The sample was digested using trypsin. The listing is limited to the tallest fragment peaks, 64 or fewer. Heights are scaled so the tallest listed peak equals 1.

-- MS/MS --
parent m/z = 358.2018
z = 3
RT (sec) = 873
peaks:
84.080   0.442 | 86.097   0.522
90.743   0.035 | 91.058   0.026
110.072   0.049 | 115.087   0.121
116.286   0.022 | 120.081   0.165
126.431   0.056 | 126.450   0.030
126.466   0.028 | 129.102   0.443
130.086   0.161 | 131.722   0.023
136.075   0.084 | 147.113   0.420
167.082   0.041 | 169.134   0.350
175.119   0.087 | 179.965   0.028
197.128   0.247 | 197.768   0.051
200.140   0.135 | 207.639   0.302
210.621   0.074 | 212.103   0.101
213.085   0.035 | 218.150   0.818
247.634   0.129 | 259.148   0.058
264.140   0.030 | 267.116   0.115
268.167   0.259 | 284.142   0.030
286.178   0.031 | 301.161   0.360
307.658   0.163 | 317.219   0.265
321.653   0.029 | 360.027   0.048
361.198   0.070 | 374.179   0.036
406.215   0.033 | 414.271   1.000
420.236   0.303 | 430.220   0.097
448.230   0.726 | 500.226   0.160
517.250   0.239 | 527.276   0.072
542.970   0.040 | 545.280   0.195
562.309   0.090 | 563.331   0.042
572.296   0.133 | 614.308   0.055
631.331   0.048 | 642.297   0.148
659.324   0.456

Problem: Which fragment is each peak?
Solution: 84.080 (imm. K-NH3), 120.081 (imm. F), 129.102 (y1-H2O), 130.086 (y1-NH3), 147.113 (y1), 169.134 (internal-PV-CO), 197.128 (internal-PV), 200.140 (y2-H2O), 207.639 (y4++), 212.103 (internal-PN), 218.150 (y2), 264.140 (b5-H2O++), 268.167 (internal-PVA), 301.161 (b3), 317.219 (y3), 321.653 (b6-NH3++), 361.198 (internal-GRF), 414.271 (y4), 420.236 (a4), 430.220 (b4-H2O), 448.230 (b4), 527.276 (b5-H2O), 545.280 (b5), 631.331 (a6), 642.297 (b6-NH3), 659.324 (b6)

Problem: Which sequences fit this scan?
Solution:
  SGRFPNPVAK | confident, 99%

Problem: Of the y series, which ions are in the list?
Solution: y1, y2, y3 and y4.

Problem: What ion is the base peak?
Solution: The peak at m/z 414.271 is assigned to y4, which represents the last 4 residues (PVAK), charge 1+.

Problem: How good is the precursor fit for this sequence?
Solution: The error is +1.0 ppm relative to the theoretical m/z of 358.2015.